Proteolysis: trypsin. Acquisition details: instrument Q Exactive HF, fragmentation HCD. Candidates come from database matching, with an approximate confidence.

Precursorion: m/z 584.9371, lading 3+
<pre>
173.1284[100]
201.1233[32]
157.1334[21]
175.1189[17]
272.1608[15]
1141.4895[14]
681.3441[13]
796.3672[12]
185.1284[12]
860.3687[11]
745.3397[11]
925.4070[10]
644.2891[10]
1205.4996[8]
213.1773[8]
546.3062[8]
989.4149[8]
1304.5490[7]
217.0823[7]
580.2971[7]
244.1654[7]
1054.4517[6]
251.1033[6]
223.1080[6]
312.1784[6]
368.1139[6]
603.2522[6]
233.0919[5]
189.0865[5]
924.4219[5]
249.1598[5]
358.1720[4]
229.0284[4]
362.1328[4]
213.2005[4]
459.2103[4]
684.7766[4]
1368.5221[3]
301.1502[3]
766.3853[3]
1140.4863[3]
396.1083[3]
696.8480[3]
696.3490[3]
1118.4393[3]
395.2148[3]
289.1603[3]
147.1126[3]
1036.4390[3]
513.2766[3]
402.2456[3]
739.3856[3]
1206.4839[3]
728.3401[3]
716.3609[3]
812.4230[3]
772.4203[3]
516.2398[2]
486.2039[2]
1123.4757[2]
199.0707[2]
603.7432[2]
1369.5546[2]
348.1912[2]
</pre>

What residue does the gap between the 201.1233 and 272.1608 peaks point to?
Difference 71.0375, in line with alanine (A) (residue mass 71.0371).

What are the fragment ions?
175.1189 -> y1+, 312.1784 -> y2+, 459.2103 -> y3+, 644.2891 -> y5+, 745.3397 -> y6+, 860.3687 -> y7+, 989.4149 -> y8+, 1118.4393 -> y9+, 1205.4996 -> y10+, 603.2522 -> y10++, 1368.5221 -> y11+, 684.7766 -> y11++, 201.1233 -> b2+, 272.1608 -> b3+, 395.2148 -> y3-CH4SO+, 580.2971 -> y5-CH4SO+, 681.3441 -> y6-CH4SO+, 796.3672 -> y7-CH4SO+, 925.4070 -> y8-CH4SO+, 486.2039 -> y8-H2O++, 1054.4517 -> y9-CH4SO+, 1141.4895 -> y10-CH4SO+, 1304.5490 -> y11-CH4SO+, 173.1284 -> a2+, 244.1654 -> a3+, 157.1334 -> internal AI-CO, 185.1284 -> internal AI, 189.0865 -> internal SE-CO, 199.0707 -> internal SE-H2O, 217.0823 -> internal SE, 223.1080 -> internal YS-CO, 233.0919 -> internal YS-H2O, 251.1033 -> internal YS, 348.1912 -> internal AIY

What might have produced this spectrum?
{"TVAIYSEQ(deam)DTGQM(ox)HR": 0.90}

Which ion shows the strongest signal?
At m/z 173.1284: a2+, corresponding to the first 2 residues (TV), charge 1+, minus CO.

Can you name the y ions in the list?
y1, y2, y3, y5, y6, y7, y8, y9, y10 and y11.

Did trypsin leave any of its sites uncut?
No missed cleavages.